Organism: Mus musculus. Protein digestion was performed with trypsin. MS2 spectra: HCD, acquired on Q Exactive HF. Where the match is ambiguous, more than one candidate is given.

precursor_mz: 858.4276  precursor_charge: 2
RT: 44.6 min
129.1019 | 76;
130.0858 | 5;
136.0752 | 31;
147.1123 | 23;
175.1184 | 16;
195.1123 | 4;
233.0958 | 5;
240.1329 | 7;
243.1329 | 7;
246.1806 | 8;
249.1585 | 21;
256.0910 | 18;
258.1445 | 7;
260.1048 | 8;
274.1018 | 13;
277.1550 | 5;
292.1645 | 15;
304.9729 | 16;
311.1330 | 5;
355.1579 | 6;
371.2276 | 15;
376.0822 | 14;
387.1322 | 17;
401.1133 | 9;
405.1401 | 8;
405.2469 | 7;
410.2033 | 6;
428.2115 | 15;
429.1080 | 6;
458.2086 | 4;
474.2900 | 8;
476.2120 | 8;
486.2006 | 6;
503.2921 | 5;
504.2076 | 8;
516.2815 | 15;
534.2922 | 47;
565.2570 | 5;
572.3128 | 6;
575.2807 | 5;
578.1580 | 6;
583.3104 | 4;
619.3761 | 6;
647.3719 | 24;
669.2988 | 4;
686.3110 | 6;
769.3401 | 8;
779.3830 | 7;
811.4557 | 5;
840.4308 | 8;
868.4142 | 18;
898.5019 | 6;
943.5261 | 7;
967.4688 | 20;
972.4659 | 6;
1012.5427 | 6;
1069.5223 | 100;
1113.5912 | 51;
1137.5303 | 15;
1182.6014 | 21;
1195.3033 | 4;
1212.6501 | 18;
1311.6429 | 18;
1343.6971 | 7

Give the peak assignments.
- y1 +K, 147.11
- y2 +V, 246.18
- y4 +EV, 474.29
- y7 +SHL, 811.46
- y8 +S, 898.50
- y9 +N, 1012.54
- y10 +T, 1113.59
- y11 +V, 1212.65
- y12 +M, 1343.70
- b5, 504.21
- b11++, 565.26
- b13++ +LE, 686.31
- y1-H2O, 129.10
- y1-NH3, 130.09
- b4-H2O, 355.16
- b5-H2O, 486.20

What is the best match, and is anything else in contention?
VN[+0.9840]GTMVTNSSHLEVVK
Confidence in the match: good

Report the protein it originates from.
Rho guanine nucleotide exchange factor 11 (Arhgef11, Q68FM7), residues 92 to 107.

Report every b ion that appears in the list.
b5, b11 and b13.

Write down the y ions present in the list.
y1, y2, y4, y7, y8, y9, y10, y11 and y12.

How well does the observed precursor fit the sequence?
Calculated m/z: 858.4353; error: -8.9 ppm.